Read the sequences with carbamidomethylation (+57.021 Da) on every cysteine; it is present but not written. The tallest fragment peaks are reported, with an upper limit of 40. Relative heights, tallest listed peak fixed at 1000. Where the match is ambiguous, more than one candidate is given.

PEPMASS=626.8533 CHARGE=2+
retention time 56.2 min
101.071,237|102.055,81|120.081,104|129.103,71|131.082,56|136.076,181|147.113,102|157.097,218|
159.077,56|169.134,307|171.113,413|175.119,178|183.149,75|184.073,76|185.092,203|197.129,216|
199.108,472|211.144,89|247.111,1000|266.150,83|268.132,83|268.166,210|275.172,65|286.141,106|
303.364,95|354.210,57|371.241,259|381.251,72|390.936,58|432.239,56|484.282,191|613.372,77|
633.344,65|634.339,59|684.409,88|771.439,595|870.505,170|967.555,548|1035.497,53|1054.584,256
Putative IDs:
1. TPSPVSALEPVR [0.99]
Modifications: none
Precursor error: +7.8 ppm
Cleavages seen: 8 of 11
Protein match: Rabenosyn, RAB effector (RBSN, A0ABI7WR00)
Location: 588-599
Taxon: Felis catus
Observed mass: 1251.692 Da
Matched peaks: 102.055 -> immonium E, 131.082 -> int SA-CO, 157.097 -> int PS-CO, 159.077 -> int SA, 169.134 -> int PV-CO, 171.113 -> a2, 175.119 -> y1, 185.092 -> int PS, 197.129 -> int PV, 199.108 -> b2, 268.132 -> b3-H2O, 286.141 -> b3, 354.210 -> y3-NH3, 371.241 -> y3, 484.282 -> y9++, 613.372 -> y5, 684.409 -> y6, 771.439 -> y7, 870.505 -> y8, 967.555 -> y9, 1054.584 -> y10

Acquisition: Organism of origin: Felis catus. Sample conditions: material: brain tissue; health: healthy. The sample was digested using trypsin. The fragmentation method was HCD, and the measurements were made on Q Exactive HF.